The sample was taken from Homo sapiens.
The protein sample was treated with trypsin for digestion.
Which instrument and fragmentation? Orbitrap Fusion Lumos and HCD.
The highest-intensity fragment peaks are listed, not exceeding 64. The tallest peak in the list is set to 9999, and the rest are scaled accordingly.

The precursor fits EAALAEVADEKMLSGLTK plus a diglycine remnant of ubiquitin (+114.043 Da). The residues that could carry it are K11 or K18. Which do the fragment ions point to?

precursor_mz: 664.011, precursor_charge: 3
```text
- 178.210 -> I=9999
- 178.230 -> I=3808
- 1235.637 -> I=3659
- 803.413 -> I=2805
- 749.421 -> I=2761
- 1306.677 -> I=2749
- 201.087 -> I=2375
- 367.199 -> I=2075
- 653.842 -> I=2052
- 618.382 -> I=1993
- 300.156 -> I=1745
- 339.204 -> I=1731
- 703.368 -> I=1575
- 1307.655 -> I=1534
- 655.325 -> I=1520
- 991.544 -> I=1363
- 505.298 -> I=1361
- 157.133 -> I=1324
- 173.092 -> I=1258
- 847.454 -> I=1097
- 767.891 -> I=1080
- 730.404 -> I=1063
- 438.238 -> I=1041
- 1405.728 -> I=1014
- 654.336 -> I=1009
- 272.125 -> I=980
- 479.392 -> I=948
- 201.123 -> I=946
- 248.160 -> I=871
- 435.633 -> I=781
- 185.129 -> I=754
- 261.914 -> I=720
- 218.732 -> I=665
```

With the modification on K11 there is a fit to y5 at 505.298, y6 at 618.382 and y7 at 749.421; with it on K18 there is not. Localized to K11: EAALAEVADEK(gg)MLSGLTK.

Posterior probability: 0.99
Fragment annotation: y10 = 1235.64, y14++ = 803.41, y7 = 749.42, y11 = 1306.68, b2 = 201.09, b4-H2O = 367.20, y11++ = 653.84, y6 = 618.38, internal AEV = 300.16, y12++ = 703.37, y8 = 991.54, y5 = 505.30, internal AL-CO = 157.13, a2 = 173.09, y13++ = 767.89, b5-H2O = 438.24, y12 = 1405.73, b3 = 272.13, y4-NH3++ = 201.12, y2 = 248.16, internal AL = 185.13